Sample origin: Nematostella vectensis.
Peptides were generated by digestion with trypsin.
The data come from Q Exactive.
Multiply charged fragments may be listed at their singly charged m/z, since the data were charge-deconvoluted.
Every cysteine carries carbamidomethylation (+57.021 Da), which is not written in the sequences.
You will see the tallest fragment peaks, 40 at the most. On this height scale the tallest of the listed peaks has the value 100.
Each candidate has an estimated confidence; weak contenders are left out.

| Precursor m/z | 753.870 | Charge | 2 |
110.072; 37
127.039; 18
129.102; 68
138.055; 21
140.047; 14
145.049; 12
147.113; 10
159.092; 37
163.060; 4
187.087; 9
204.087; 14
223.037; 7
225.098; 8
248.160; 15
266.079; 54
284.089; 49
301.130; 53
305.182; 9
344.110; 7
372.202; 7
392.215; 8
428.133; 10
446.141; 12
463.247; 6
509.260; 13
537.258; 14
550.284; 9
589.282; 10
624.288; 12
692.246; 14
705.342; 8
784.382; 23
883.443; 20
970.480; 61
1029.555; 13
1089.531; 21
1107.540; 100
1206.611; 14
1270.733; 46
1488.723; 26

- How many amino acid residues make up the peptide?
  Residue count: 15.

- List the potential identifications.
  GGWVHSVSFSASGTK
How sure: 0.99
Not ruled out: none

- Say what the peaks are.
  110.072 [Imm-H]; 129.102 [y1-H2O]; 147.113 [y1]; 159.092 [Imm-W]; 225.098 [HS internal]; 248.160 [y2]; 301.130 [b3]; 305.182 [y3]; 392.215 [y4]; 463.247 [y5]; 509.260 [a5]; 537.258 [b5]; 550.284 [y6]; 624.288 [b6]; 705.342 [b7-H2O]; 784.382 [y8]; 883.443 [y9]; 970.480 [y10]; 1089.531 [y11-H2O]; 1107.540 [y11]; 1206.611 [y12]

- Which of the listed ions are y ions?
  y1, y2, y3, y4, y5, y6, y8, y9, y10, y11 and y12.

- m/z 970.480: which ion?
  m/z 970.480 corresponds to y10, i.e. the last 10 residues (SVSFSASGTK), charge 1+.